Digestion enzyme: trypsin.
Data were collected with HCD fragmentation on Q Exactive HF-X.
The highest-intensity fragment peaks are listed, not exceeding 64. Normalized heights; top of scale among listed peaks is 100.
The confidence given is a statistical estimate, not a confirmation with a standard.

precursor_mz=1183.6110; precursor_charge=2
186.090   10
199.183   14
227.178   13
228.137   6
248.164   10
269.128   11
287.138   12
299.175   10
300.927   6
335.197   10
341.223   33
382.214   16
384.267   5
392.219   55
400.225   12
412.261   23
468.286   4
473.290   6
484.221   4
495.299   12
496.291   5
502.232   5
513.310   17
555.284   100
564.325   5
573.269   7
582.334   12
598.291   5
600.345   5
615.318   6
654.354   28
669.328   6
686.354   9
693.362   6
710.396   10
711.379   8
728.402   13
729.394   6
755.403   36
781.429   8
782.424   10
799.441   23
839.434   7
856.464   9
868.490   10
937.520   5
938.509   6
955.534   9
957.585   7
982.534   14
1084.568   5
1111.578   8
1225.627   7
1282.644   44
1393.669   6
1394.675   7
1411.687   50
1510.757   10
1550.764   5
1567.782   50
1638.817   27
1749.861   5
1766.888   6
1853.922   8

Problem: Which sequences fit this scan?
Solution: IINATSQAGVEGNENLTVYGSTK
Confidence: 99%

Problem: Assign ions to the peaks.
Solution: internal-NA (186.090); a2 (199.183); b2 (227.178); internal-IN (228.137); y2 (248.164); internal-NAT-H2O (269.128); internal-NAT (287.138); internal-INA (299.175); y3 (335.197); b3 (341.223); a4 (384.267); y4 (392.219); internal-INAT (400.225); b4 (412.261); b5-H2O (495.299); b5 (513.310); y5 (555.284); b6-H2O (582.334); b6 (600.345); y6 (654.354); b7-H2O (710.396); b7-NH3 (711.379); b7 (728.402); y7 (755.403); b8-H2O (781.429); b8 (799.441); b9-NH3 (839.434); b9 (856.464); y8 (868.490); b10-H2O (937.520); b10-NH3 (938.509); b10 (955.534); y9 (982.534); b11 (1084.568); y10 (1111.578); y11 (1225.627); y12 (1282.644); y13-H2O (1393.669); y13-H2O iso1 (1394.675); y13 (1411.687); y14 (1510.757); y15-NH3 (1550.764); y15 (1567.782); y16 (1638.817); y17-NH3 (1749.861); y17 (1766.888); y18 (1853.922)

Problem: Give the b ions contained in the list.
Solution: b2, b3, b4, b5, b6, b7, b8, b9, b10 and b11.

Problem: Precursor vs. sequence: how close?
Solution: Error +13.2 ppm vs. calculated m/z 1183.5953.